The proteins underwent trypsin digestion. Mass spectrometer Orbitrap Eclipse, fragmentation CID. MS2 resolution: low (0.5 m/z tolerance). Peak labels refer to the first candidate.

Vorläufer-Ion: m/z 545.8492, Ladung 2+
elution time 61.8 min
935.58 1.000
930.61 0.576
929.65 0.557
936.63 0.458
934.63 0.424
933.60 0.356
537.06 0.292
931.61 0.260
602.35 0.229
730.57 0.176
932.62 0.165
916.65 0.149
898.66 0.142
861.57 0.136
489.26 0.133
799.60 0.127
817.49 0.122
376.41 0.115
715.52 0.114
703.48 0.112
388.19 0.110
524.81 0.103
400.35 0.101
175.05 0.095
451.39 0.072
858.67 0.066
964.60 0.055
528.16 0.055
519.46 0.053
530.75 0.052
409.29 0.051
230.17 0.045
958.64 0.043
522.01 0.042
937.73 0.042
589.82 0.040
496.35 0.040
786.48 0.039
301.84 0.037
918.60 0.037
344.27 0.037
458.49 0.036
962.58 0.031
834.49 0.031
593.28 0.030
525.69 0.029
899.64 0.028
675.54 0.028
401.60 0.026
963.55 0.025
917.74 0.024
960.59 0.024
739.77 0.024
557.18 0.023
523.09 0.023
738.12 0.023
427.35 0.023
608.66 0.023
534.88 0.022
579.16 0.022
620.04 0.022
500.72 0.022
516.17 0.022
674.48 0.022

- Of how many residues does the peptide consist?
  It has 7 residues.

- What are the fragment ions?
    175.05 y1 +R
  715.52 y6
  376.41 b1 +(+304.21)-A
  730.57 b4 +LLQ
  817.49 b5 +S
  916.65 b6 +V
  344.27 y3-NH3
  799.60 b5-H2O
  898.66 b6-H2O
  489.26 y4 or b2
  602.35 y5 or b3
  537.06 precursor-H2O^2
  917.74 b6 isotope

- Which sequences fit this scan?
  * (+304.21)-ALLQSVR (confident)

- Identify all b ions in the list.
  b1, b4, b5 and b6.

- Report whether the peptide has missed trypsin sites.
  No missed cleavages.

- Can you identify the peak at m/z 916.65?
  At m/z 916.65: b6, corresponding to the first 6 residues (ALLQSV), charge 1+.